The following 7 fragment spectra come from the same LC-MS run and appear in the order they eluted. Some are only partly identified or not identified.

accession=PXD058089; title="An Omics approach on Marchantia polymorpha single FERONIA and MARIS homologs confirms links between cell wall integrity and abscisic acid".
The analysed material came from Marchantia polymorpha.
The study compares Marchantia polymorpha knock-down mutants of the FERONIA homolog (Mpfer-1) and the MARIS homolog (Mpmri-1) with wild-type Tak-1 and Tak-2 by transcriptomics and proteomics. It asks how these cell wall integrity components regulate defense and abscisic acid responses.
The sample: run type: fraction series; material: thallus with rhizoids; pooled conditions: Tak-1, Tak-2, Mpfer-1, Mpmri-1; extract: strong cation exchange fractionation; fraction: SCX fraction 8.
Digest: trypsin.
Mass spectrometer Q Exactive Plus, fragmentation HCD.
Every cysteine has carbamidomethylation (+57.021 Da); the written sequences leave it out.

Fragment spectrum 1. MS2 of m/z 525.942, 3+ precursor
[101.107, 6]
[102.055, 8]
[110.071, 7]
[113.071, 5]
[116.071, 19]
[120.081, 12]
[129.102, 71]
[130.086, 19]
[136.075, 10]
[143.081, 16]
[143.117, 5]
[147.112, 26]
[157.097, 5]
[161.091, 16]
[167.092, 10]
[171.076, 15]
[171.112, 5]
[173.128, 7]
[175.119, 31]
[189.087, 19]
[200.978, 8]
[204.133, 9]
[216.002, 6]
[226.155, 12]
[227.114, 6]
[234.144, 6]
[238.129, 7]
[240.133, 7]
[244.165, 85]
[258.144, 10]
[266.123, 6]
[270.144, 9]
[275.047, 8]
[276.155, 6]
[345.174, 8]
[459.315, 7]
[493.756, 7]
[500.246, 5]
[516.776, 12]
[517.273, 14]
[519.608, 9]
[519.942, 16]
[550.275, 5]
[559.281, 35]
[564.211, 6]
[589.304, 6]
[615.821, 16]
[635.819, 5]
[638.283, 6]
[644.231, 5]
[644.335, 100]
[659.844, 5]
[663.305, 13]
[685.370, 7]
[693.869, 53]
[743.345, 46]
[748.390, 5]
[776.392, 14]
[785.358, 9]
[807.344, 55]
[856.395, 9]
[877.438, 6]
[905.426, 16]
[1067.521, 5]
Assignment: STVGIGVEEEDRKR picked at isotope +1
ID confidence: fairly high, 90%
Alternatives: nothing close
What each peak is:
[101.107, 6] <K immonium>
[102.055, 8] <E immonium>
[110.071, 7] <?>
[113.071, 5] <?>
[116.071, 19] <?>
[120.081, 12] <?>
[129.102, 71] <?>
[130.086, 19] <?>
[136.075, 10] <?>
[143.081, 16] <?>
[143.117, 5] <?>
[147.112, 26] <?>
[157.097, 5] <?>
[161.091, 16] <a_2>
[167.092, 10] <?>
[171.076, 15] <b_2-H2O>
[171.112, 5] <?>
[173.128, 7] <?>
[175.119, 31] <y_1>
[189.087, 19] <b_2>
[200.978, 8] <?>
[204.133, 9] <?>
[216.002, 6] <?>
[226.155, 12] <?>
[227.114, 6] <?>
[234.144, 6] <?>
[238.129, 7] <?>
[240.133, 7] <int TVG-H2O>
[244.165, 85] <?>
[258.144, 10] <int TVG>
[266.123, 6] <?>
[270.144, 9] <b_3-H2O>
[275.047, 8] <?>
[276.155, 6] <?>
[345.174, 8] <b_4>
[459.315, 7] <y_3>
[493.756, 7] <?>
[500.246, 5] <?>
[516.776, 12] <?>
[517.273, 14] <?>
[519.608, 9] <p-H2O³⁺>
[519.942, 16] <p-H2O³⁺ isotope>
[550.275, 5] <y_9-H2O²⁺>
[559.281, 35] <y_9²⁺>
[564.211, 6] <?>
[589.304, 6] <?>
[615.821, 16] <y_10²⁺>
[635.819, 5] <y_11-NH3²⁺>
[638.283, 6] <?>
[644.231, 5] <?>
[644.335, 100] <y_11²⁺>
[659.844, 5] <?>
[663.305, 13] <?>
[685.370, 7] <y_5-H2O>
[693.869, 53] <y_12²⁺>
[743.345, 46] <?>
[748.390, 5] <?>
[776.392, 14] <?>
[785.358, 9] <?>
[807.344, 55] <?>
[856.395, 9] <?>
[877.438, 6] <?>
[905.426, 16] <?>
[1067.521, 5] <?>

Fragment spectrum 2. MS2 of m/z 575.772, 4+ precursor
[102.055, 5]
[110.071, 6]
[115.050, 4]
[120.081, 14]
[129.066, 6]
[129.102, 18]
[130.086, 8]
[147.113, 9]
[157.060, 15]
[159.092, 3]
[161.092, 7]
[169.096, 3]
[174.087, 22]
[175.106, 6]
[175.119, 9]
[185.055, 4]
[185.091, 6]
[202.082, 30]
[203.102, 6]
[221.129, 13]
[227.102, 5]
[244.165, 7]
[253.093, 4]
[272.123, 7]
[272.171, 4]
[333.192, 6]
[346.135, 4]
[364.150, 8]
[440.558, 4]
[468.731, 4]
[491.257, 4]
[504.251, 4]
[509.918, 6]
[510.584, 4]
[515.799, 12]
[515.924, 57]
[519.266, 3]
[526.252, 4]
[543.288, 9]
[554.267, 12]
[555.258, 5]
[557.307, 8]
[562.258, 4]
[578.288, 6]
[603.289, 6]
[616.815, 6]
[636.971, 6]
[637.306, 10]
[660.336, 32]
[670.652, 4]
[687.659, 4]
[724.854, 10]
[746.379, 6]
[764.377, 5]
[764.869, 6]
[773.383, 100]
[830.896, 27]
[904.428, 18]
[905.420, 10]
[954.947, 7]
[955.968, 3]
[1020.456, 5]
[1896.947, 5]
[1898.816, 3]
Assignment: NSSTTFDPESSDRKPASGSATR picked at isotope +2
ID confidence: high, 99%
Alternatives: nothing close
What each peak is:
[102.055, 5] <E immonium>
[110.071, 6] <?>
[115.050, 4] <?>
[120.081, 14] <F immonium>
[129.066, 6] <?>
[129.102, 18] <?>
[130.086, 8] <?>
[147.113, 9] <?>
[157.060, 15] <?>
[159.092, 3] <?>
[161.092, 7] <?>
[169.096, 3] <int PA>
[174.087, 22] <a_2>
[175.106, 6] <int TT-CO>
[175.119, 9] <y_1>
[185.055, 4] <b_2-NH3>
[185.091, 6] <int TT-H2O>
[202.082, 30] <b_2>
[203.102, 6] <int TT>
[221.129, 13] <?>
[227.102, 5] <int PE>
[244.165, 7] <?>
[253.093, 4] <?>
[272.123, 7] <?>
[272.171, 4] <?>
[333.192, 6] <?>
[346.135, 4] <?>
[364.150, 8] <int TFD>
[440.558, 4] <y_13³⁺>
[468.731, 4] <?>
[491.257, 4] <y_5>
[504.251, 4] <?>
[509.918, 6] <?>
[510.584, 4] <?>
[515.799, 12] <?>
[515.924, 57] <y_15³⁺>
[519.266, 3] <?>
[526.252, 4] <?>
[543.288, 9] <?>
[554.267, 12] <y_16³⁺>
[555.258, 5] <?>
[557.307, 8] <?>
[562.258, 4] <?>
[578.288, 6] <y_6>
[603.289, 6] <y_17³⁺>
[616.815, 6] <y_12²⁺>
[636.971, 6] <y_18³⁺>
[637.306, 10] <y_18³⁺ isotope>
[660.336, 32] <y_13²⁺>
[670.652, 4] <y_19³⁺>
[687.659, 4] <?>
[724.854, 10] <y_14²⁺>
[746.379, 6] <y_8>
[764.377, 5] <y_15-H2O²⁺>
[764.869, 6] <y_15-NH3²⁺>
[773.383, 100] <y_15²⁺>
[830.896, 27] <y_16²⁺>
[904.428, 18] <y_17²⁺>
[905.420, 10] <?>
[954.947, 7] <y_18²⁺>
[955.968, 3] <?>
[1020.456, 5] <?>
[1896.947, 5] <?>
[1898.816, 3] <?>

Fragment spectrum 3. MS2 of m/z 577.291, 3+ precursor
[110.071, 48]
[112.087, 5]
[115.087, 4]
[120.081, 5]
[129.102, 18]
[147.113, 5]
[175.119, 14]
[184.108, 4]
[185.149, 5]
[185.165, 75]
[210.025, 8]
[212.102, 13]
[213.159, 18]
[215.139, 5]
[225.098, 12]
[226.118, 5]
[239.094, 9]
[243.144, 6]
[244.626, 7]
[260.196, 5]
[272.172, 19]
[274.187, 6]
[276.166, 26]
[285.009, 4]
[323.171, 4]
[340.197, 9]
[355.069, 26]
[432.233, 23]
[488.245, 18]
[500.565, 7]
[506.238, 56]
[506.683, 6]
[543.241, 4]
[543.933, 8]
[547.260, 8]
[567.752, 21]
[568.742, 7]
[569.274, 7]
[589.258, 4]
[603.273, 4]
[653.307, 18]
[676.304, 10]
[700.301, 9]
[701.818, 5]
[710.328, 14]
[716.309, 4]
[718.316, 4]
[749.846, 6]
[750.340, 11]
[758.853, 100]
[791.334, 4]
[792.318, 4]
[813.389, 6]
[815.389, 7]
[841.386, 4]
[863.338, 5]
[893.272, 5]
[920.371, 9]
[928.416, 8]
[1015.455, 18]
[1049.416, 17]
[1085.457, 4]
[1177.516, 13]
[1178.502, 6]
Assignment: VLPNKKEEDEDWAR picked at isotope +1
ID confidence: high, 99%
Alternatives: nothing close
What each peak is:
[110.071, 48] <?>
[112.087, 5] <R-NH3 immonium>
[115.087, 4] <?>
[120.081, 5] <?>
[129.102, 18] <?>
[147.113, 5] <?>
[175.119, 14] <y_1>
[184.108, 4] <int PN-CO>
[185.149, 5] <?>
[185.165, 75] <a_2>
[210.025, 8] <?>
[212.102, 13] <int PN>
[213.159, 18] <b_2>
[215.139, 5] <?>
[225.098, 12] <?>
[226.118, 5] <?>
[239.094, 9] <?>
[243.144, 6] <int NK>
[244.626, 7] <?>
[260.196, 5] <?>
[272.172, 19] <?>
[274.187, 6] <?>
[276.166, 26] <?>
[285.009, 4] <?>
[323.171, 4] <?>
[340.197, 9] <int PNK>
[355.069, 26] <?>
[432.233, 23] <y_3>
[488.245, 18] <?>
[500.565, 7] <?>
[506.238, 56] <y_12³⁺>
[506.683, 6] <?>
[543.241, 4] <?>
[543.933, 8] <y_13³⁺>
[547.260, 8] <y_4>
[567.752, 21] <?>
[568.742, 7] <?>
[569.274, 7] <?>
[589.258, 4] <y_9²⁺>
[603.273, 4] <?>
[653.307, 18] <y_10²⁺>
[676.304, 10] <y_5>
[700.301, 9] <?>
[701.818, 5] <y_11-NH3²⁺>
[710.328, 14] <y_11²⁺>
[716.309, 4] <?>
[718.316, 4] <?>
[749.846, 6] <y_12-H2O²⁺>
[750.340, 11] <y_12-NH3²⁺>
[758.853, 100] <y_12²⁺>
[791.334, 4] <y_6>
[792.318, 4] <?>
[813.389, 6] <?>
[815.389, 7] <y_13²⁺>
[841.386, 4] <?>
[863.338, 5] <?>
[893.272, 5] <?>
[920.371, 9] <y_7>
[928.416, 8] <?>
[1015.455, 18] <?>
[1049.416, 17] <y_8>
[1085.457, 4] <?>
[1177.516, 13] <y_9>
[1178.502, 6] <?>

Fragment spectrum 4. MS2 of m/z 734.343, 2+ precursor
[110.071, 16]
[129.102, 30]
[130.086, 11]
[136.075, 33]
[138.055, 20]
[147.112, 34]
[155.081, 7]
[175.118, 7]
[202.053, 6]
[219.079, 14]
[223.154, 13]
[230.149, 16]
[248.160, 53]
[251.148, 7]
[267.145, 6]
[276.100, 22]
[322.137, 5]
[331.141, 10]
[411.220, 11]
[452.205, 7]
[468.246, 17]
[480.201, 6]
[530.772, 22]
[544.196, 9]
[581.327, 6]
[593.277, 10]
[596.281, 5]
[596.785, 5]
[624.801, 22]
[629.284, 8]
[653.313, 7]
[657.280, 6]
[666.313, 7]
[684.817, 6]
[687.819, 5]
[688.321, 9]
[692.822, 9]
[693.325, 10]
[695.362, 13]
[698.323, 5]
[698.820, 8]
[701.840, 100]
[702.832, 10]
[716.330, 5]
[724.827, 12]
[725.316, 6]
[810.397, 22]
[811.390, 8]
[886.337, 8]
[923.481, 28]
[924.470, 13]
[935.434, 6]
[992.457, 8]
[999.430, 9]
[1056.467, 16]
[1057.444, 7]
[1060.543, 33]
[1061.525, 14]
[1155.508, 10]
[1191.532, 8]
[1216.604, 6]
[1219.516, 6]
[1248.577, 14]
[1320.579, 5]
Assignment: AM[Oxidation]GMHLDNLGYTK picked at isotope +1
ID confidence: high, 99%
Alternatives: nothing close
What each peak is:
[110.071, 16] <H immonium>
[129.102, 30] <y_1-H2O>
[130.086, 11] <y_1-NH3>
[136.075, 33] <Y immonium>
[138.055, 20] <?>
[147.112, 34] <y_1>
[155.081, 7] <b_2-CH4SO>
[175.118, 7] <?>
[202.053, 6] <?>
[219.079, 14] <b_2>
[223.154, 13] <int HL-CO>
[230.149, 16] <y_2-H2O>
[248.160, 53] <y_2>
[251.148, 7] <int HL>
[267.145, 6] <?>
[276.100, 22] <b_3>
[322.137, 5] <int GYT>
[331.141, 10] <?>
[411.220, 11] <y_3>
[452.205, 7] <?>
[468.246, 17] <y_4>
[480.201, 6] <b_5-CH4SO>
[530.772, 22] <y_9²⁺>
[544.196, 9] <b_5>
[581.327, 6] <y_5>
[593.277, 10] <?>
[596.281, 5] <?>
[596.785, 5] <?>
[624.801, 22] <y_11²⁺>
[629.284, 8] <a_6>
[653.313, 7] <?>
[657.280, 6] <b_6>
[666.313, 7] <?>
[684.817, 6] <?>
[687.819, 5] <?>
[688.321, 9] <?>
[692.822, 9] <?>
[693.325, 10] <?>
[695.362, 13] <y_6>
[698.323, 5] <y_12²⁺>
[698.820, 8] <y_12²⁺ isotope>
[701.840, 100] <p-CH4SO²⁺>
[702.832, 10] <?>
[716.330, 5] <?>
[724.827, 12] <p-H2O²⁺>
[725.316, 6] <p-NH3²⁺>
[810.397, 22] <y_7>
[811.390, 8] <?>
[886.337, 8] <b_8>
[923.481, 28] <y_8>
[924.470, 13] <?>
[935.434, 6] <b_9-CH4SO>
[992.457, 8] <b_10-CH4SO>
[999.430, 9] <b_9>
[1056.467, 16] <b_10>
[1057.444, 7] <?>
[1060.543, 33] <y_9>
[1061.525, 14] <?>
[1155.508, 10] <?>
[1191.532, 8] <?>
[1216.604, 6] <?>
[1219.516, 6] <b_11>
[1248.577, 14] <?>
[1320.579, 5] <b_12>

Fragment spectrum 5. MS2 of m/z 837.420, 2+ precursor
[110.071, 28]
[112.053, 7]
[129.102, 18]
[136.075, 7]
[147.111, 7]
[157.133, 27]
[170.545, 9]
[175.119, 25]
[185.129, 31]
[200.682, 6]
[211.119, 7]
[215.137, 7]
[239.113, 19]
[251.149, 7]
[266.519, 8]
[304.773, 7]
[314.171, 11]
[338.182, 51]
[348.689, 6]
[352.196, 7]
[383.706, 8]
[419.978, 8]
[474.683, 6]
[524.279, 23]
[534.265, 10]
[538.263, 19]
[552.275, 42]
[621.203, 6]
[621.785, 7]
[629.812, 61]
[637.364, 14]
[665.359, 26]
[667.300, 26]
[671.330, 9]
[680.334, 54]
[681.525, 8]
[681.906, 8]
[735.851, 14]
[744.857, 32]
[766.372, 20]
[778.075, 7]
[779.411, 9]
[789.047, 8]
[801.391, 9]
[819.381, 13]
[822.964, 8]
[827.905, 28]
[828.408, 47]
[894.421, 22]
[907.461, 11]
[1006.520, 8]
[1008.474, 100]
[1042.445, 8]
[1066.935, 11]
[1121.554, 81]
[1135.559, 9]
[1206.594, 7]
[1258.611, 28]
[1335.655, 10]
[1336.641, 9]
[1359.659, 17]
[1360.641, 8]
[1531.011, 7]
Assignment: ALETHLNQVEAEYR picked at isotope +1
ID confidence: high, 99%
Alternatives: nothing close
What each peak is:
[110.071, 28] <H immonium>
[112.053, 7] <?>
[129.102, 18] <?>
[136.075, 7] <Y immonium>
[147.111, 7] <?>
[157.133, 27] <a_2>
[170.545, 9] <?>
[175.119, 25] <y_1>
[185.129, 31] <b_2>
[200.682, 6] <?>
[211.119, 7] <int TH-CO>
[215.137, 7] <?>
[239.113, 19] <int TH>
[251.149, 7] <int HL>
[266.519, 8] <?>
[304.773, 7] <?>
[314.171, 11] <b_3>
[338.182, 51] <y_2>
[348.689, 6] <?>
[352.196, 7] <int THL>
[383.706, 8] <?>
[419.978, 8] <?>
[474.683, 6] <?>
[524.279, 23] <a_5>
[534.265, 10] <b_5-H2O>
[538.263, 19] <y_4>
[552.275, 42] <b_5>
[621.203, 6] <?>
[621.785, 7] <?>
[629.812, 61] <y_10²⁺>
[637.364, 14] <a_6>
[665.359, 26] <b_6>
[667.300, 26] <y_5>
[671.330, 9] <y_11-H2O²⁺>
[680.334, 54] <y_11²⁺>
[681.525, 8] <?>
[681.906, 8] <?>
[735.851, 14] <y_12-H2O²⁺>
[744.857, 32] <y_12²⁺>
[766.372, 20] <y_6>
[778.075, 7] <?>
[779.411, 9] <b_7>
[789.047, 8] <?>
[801.391, 9] <y_13²⁺>
[819.381, 13] <?>
[822.964, 8] <?>
[827.905, 28] <p-H2O²⁺>
[828.408, 47] <p-NH3²⁺>
[894.421, 22] <y_7>
[907.461, 11] <b_8>
[1006.520, 8] <b_9>
[1008.474, 100] <y_8>
[1042.445, 8] <?>
[1066.935, 11] <?>
[1121.554, 81] <y_9>
[1135.559, 9] <b_10>
[1206.594, 7] <b_11>
[1258.611, 28] <y_10>
[1335.655, 10] <b_12>
[1336.641, 9] <?>
[1359.659, 17] <y_11>
[1360.641, 8] <?>
[1531.011, 7] <?>

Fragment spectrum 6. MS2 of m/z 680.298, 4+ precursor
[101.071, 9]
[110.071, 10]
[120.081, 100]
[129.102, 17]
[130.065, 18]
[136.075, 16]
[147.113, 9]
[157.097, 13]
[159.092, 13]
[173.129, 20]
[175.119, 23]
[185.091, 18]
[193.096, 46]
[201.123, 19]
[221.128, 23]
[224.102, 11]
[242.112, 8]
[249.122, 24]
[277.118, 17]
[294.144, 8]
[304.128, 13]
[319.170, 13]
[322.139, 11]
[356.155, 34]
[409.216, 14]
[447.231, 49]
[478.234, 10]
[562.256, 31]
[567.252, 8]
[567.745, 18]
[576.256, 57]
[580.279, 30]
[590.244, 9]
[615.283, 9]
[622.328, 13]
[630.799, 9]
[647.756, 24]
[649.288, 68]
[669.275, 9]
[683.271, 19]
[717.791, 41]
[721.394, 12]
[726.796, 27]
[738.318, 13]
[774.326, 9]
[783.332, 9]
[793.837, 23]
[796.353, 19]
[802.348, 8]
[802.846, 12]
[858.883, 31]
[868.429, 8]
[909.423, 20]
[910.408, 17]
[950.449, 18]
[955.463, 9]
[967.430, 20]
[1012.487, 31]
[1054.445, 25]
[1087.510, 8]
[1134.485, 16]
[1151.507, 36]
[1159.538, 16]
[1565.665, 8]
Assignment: DKYAHM[Oxidation]SGWSDASIPSGNFSDGAGSR picked at isotope +2
ID confidence: medium, 70%
Alternatives: DKYAHMSGW[Oxidation]SDASIPSGNFSDGAGSR picked at isotope +2 [very low, 25%]
These differ only in where the modification sits.
What each peak is for the leading candidate:
[101.071, 9] <?>
[110.071, 10] <H immonium>
[120.081, 100] <F immonium>
[129.102, 17] <?>
[130.065, 18] <?>
[136.075, 16] <Y immonium>
[147.113, 9] <?>
[157.097, 13] <int PS-CO>
[159.092, 13] <W immonium>
[173.129, 20] <int SI-CO>
[175.119, 23] <y_1>
[185.091, 18] <int PS>
[193.096, 46] <?>
[201.123, 19] <int SI>
[221.128, 23] <?>
[224.102, 11] <int PSG-H2O>
[242.112, 8] <int PSG>
[249.122, 24] <?>
[277.118, 17] <?>
[294.144, 8] <?>
[304.128, 13] <?>
[319.170, 13] <y_3>
[322.139, 11] <?>
[356.155, 34] <int PSGN>
[409.216, 14] <?>
[447.231, 49] <y_5>
[478.234, 10] <b_4>
[562.256, 31] <y_6>
[567.252, 8] <y_12-H2O²⁺>
[567.745, 18] <y_12-NH3²⁺>
[576.256, 57] <y_12²⁺>
[580.279, 30] <?>
[590.244, 9] <b_10²⁺>
[615.283, 9] <b_5>
[622.328, 13] <?>
[630.799, 9] <?>
[647.756, 24] <b_11²⁺>
[649.288, 68] <y_7>
[669.275, 9] <?>
[683.271, 19] <b_12²⁺>
[717.791, 41] <b_13-H2O²⁺>
[721.394, 12] <?>
[726.796, 27] <b_13²⁺>
[738.318, 13] <?>
[774.326, 9] <b_14-H2O²⁺>
[783.332, 9] <b_14²⁺>
[793.837, 23] <?>
[796.353, 19] <y_8>
[802.348, 8] <?>
[802.846, 12] <?>
[858.883, 31] <?>
[868.429, 8] <?>
[909.423, 20] <?>
[910.408, 17] <y_9>
[950.449, 18] <?>
[955.463, 9] <?>
[967.430, 20] <y_10>
[1012.487, 31] <?>
[1054.445, 25] <y_11>
[1087.510, 8] <?>
[1134.485, 16] <y_12-NH3>
[1151.507, 36] <y_12>
[1159.538, 16] <?>
[1565.665, 8] <b_14>

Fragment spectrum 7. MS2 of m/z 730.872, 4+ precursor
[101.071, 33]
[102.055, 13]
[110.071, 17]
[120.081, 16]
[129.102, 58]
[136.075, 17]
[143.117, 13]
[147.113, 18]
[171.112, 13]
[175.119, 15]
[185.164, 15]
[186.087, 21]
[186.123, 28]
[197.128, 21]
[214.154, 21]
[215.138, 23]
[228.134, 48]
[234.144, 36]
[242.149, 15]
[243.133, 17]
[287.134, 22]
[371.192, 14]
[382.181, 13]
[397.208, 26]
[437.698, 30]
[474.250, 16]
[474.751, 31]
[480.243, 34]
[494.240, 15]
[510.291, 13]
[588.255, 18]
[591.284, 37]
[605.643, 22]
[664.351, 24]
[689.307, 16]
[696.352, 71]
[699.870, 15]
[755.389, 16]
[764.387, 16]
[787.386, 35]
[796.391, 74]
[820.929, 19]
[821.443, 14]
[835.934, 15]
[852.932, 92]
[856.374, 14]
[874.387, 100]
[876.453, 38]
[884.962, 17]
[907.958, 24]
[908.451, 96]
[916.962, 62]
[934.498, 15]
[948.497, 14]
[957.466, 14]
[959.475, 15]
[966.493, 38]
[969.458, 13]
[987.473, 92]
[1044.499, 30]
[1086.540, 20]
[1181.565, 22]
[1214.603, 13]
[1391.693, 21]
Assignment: GKSEGETGQIVQIEAPIHSSNVM[Oxidation]LYSK picked at isotope +2
ID confidence: high, 99%
Alternatives: nothing close
What each peak is:
[101.071, 33] <Q immonium>
[102.055, 13] <E immonium>
[110.071, 17] <H immonium>
[120.081, 16] <?>
[129.102, 58] <y_1-H2O>
[136.075, 17] <Y immonium>
[143.117, 13] <?>
[147.113, 18] <y_1>
[171.112, 13] <?>
[175.119, 15] <?>
[185.164, 15] <?>
[186.087, 21] <int GQ>
[186.123, 28] <b_2>
[197.128, 21] <?>
[214.154, 21] <int QI-CO>
[215.138, 23] <int IE-CO>
[228.134, 48] <int VQ>
[234.144, 36] <y_2>
[242.149, 15] <int QI>
[243.133, 17] <int IE>
[287.134, 22] <int TGQ>
[371.192, 14] <int QIE>
[382.181, 13] <?>
[397.208, 26] <y_3>
[437.698, 30] <b_9²⁺>
[474.250, 16] <?>
[474.751, 31] <?>
[480.243, 34] <?>
[494.240, 15] <b_10²⁺>
[510.291, 13] <y_4>
[588.255, 18] <?>
[591.284, 37] <y_10²⁺>
[605.643, 22] <?>
[664.351, 24] <b_13²⁺>
[689.307, 16] <b_7>
[696.352, 71] <y_12²⁺>
[699.870, 15] <?>
[755.389, 16] <?>
[764.387, 16] <b_15²⁺>
[787.386, 35] <y_14-H2O²⁺>
[796.391, 74] <y_14²⁺>
[820.929, 19] <y_15-CH4SO²⁺>
[821.443, 14] <?>
[835.934, 15] <?>
[852.932, 92] <y_15²⁺>
[856.374, 14] <b_9-H2O>
[874.387, 100] <b_9>
[876.453, 38] <?>
[884.962, 17] <y_16-CH4SO²⁺>
[907.958, 24] <y_16-H2O²⁺>
[908.451, 96] <y_16-NH3²⁺>
[916.962, 62] <y_16²⁺>
[934.498, 15] <y_17-CH4SO²⁺>
[948.497, 14] <?>
[957.466, 14] <y_8>
[959.475, 15] <a_10>
[966.493, 38] <y_17²⁺>
[969.458, 13] <b_10-H2O>
[987.473, 92] <b_10>
[1044.499, 30] <y_9>
[1086.540, 20] <b_11>
[1181.565, 22] <y_10>
[1214.603, 13] <b_12>
[1391.693, 21] <y_12>